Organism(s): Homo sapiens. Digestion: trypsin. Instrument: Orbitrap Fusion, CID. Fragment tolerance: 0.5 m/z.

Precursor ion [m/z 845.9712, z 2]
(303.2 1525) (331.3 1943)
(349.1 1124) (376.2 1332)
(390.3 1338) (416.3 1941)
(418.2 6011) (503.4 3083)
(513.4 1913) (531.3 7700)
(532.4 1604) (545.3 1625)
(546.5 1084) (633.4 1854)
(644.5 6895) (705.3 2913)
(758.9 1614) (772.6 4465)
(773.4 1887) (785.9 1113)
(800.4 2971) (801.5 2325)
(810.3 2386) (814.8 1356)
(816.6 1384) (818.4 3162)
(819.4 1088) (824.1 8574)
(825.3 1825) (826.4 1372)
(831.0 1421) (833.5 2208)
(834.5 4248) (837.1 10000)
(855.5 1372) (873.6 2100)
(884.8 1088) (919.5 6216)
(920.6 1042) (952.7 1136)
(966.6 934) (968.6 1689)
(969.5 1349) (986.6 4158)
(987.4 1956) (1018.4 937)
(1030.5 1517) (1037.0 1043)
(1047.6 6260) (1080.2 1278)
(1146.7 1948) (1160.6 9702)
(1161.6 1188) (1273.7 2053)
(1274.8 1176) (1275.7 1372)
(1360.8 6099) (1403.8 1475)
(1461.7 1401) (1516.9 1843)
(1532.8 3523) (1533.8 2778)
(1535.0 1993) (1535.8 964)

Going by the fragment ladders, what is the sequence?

Neutral mass 1689.928 Da (precursor m/z 845.9712, 2+).

In the y series, reading runs from the C-terminus and begins at water plus a proton (19.018):
y? 416.3: +397.3 = residues left unassigned
y? 545.3: +129.0 = E
y? 705.3: +160.0 = C(+57.02)
y? 818.4: +113.1 = L/I
y? 919.5: +101.1 = T
y? 1047.6: +128.1 = Q
y? 1160.6: +113.0 = L/I
y? 1273.7: +113.1 = L/I
y? 1360.8: +87.1 = S
Subtract the last y ion from the whole peptide (MH+): 330.1 = T with the terminal +229.16

The b-ion series, read from the N-terminus, with a start of 1.007 (one proton):
b1 331.3: +330.3 = T with the terminal +229.16
b2 418.2: +86.9 = S
b3 531.3: +113.1 = L/I
b4 644.5: +113.2 = L/I
b5 772.6: +128.1 = Q
b6 873.6: +101.0 = T
b7 986.6: +113.0 = L/I
b8 1146.7: +160.1 = C(+57.02)
b9 1275.7: +129.0 = E
b10 1403.8: +128.1 = Q
b11 1516.9: +113.1 = L/I
Spacing between the final b ion and MH+ minus water: 156.0 = R

Matched peptide: (tmt)-TSILQTLC(cam)EQLR. Calculated mass: 1689.929 Da. Telling L from I takes more than these masses.

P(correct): 99%
Peak identities: 837.1 p-H2O++, 1160.6 y9, 531.3 b3, 644.5 b4, 1047.6 y8, 919.5 y7, 1360.8 y11, 418.2 b2, 772.6 b5, 986.6 b7, 818.4 y6, 503.4 a3, 800.4 y6-H2O, 705.3 y5, 873.6 b6, 1273.7 y10, 987.4 b7 isotope, 1146.7 b8, 331.3 b1, 416.3 y3, 513.4 b3-H2O, 773.4 b5 isotope, 1516.9 b11, 968.6 b7-H2O, 545.3 y4, 532.4 b3 isotope, 303.2 a1, 1030.5 y8-NH3, 1403.8 b10, 855.5 b6-H2O, 1275.7 b9, 390.3 a2, 1161.6 y9 isotope, 1274.8 y10 isotope, 819.4 y6 isotope, 920.6 y7 isotope